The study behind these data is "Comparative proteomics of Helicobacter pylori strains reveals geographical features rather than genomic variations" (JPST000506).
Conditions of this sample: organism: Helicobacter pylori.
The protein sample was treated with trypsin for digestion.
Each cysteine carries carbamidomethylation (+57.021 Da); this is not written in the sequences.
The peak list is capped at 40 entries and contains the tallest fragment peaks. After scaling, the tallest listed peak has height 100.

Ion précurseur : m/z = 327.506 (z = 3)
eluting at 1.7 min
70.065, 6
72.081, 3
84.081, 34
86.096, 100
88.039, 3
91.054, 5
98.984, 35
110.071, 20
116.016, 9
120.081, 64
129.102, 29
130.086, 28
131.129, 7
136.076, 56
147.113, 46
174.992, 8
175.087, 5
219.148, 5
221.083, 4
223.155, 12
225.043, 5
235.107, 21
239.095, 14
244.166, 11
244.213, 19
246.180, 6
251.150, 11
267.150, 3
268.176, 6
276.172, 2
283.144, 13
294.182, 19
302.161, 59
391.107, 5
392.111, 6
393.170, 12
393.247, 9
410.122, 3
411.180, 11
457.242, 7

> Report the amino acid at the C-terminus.
Lysine, written K.

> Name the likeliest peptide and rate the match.
HICLYFK [0.98]

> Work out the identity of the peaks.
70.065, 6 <none>
72.081, 3 <none>
84.081, 34 <immonium K-NH3>
86.096, 100 <immonium L/I>
88.039, 3 <none>
91.054, 5 <none>
98.984, 35 <none>
110.071, 20 <immonium H>
116.016, 9 <none>
120.081, 64 <immonium F>
129.102, 29 <y1-H2O>
130.086, 28 <y1-NH3>
131.129, 7 <none>
136.076, 56 <immonium Y>
147.113, 46 <y1>
174.992, 8 <none>
175.087, 5 <none>
219.148, 5 <none>
221.083, 4 <none>
223.155, 12 <a2>
225.043, 5 <none>
235.107, 21 <none>
239.095, 14 <none>
244.166, 11 <none>
244.213, 19 <none>
246.180, 6 <none>
251.150, 11 <b2>
267.150, 3 <none>
268.176, 6 <none>
276.172, 2 <y2-H2O>
283.144, 13 <none>
294.182, 19 <y2>
302.161, 59 <none>
391.107, 5 <none>
392.111, 6 <none>
393.170, 12 <b3-H2O>
393.247, 9 <none>
410.122, 3 <none>
411.180, 11 <b3>
457.242, 7 <y3>